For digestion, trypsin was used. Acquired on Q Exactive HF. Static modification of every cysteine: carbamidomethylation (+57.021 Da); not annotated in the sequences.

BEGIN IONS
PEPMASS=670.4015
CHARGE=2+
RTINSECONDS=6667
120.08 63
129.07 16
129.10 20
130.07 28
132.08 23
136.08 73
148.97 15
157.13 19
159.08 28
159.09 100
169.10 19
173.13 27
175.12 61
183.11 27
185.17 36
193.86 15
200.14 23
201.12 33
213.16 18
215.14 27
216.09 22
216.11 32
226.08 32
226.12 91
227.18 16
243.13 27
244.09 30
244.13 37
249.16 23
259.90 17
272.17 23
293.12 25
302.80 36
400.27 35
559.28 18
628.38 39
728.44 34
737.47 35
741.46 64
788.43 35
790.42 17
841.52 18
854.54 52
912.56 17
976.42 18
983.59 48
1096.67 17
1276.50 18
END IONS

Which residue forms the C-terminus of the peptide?
Lysine, written K.

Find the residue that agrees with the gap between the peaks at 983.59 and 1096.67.
Difference 113.08, in line with leucine or isoleucine (L/I) (residue mass 113.08).

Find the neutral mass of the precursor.
Multiplying (m/z − 1.00728) by 2 gives a neutral mass of 1338.788 Da.

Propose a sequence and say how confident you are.
GSVLEIILDRPK 99%

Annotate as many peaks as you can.
226.12 -> b3-H2O | 741.46 -> y6 | 854.54 -> y7 | 983.59 -> y8 | 628.38 -> y5 | 244.13 -> b3 | 400.27 -> y3 | 129.10 -> y1-H2O | 1096.67 -> y9

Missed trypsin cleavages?
Missed sites: 0.

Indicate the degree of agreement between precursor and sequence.
The calculated m/z comes out at 670.4008, for an error of +1.0 ppm.